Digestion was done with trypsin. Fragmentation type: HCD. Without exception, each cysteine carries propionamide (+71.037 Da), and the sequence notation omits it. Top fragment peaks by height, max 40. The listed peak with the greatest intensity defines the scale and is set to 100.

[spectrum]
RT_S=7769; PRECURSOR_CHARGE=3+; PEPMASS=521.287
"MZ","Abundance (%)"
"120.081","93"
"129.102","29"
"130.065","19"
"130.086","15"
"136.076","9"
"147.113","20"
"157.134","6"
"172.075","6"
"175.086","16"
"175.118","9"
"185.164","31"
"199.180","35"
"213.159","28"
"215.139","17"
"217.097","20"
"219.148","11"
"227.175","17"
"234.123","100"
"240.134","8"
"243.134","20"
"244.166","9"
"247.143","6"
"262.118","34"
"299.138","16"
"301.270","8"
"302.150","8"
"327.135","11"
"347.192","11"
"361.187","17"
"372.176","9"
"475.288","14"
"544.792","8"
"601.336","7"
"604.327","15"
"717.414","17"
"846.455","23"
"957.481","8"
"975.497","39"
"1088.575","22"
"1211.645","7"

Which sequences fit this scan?
1. NFVLLEELEKAEK 99%

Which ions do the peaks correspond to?
- imm F, 120.081
- y1-18, 129.102
- y1-17, 130.086
- y1, 147.113
- internal VL-28, 185.164
- internal LL-28, 199.180
- internal VL, 213.159
- internal LE-28, 215.139
- internal FV-28, 219.148
- internal LL, 227.175
- a2, 234.123
- internal LE, 243.134
- internal FV, 247.143
- b2, 262.118
- y3, 347.192
- b3, 361.187
- internal LEE, 372.176
- y4, 475.288
- y9(2+), 544.792
- y10(2+), 601.336
- y5, 604.327
- y6, 717.414
- y7, 846.455
- y8-18, 957.481
- y8, 975.497
- y9, 1088.575

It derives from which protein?
UBC core domain-containing protein (PANT1444_LOCUS11090, A0A7S0ENE2, Phaeocystis antarctica), residues 14 to 26.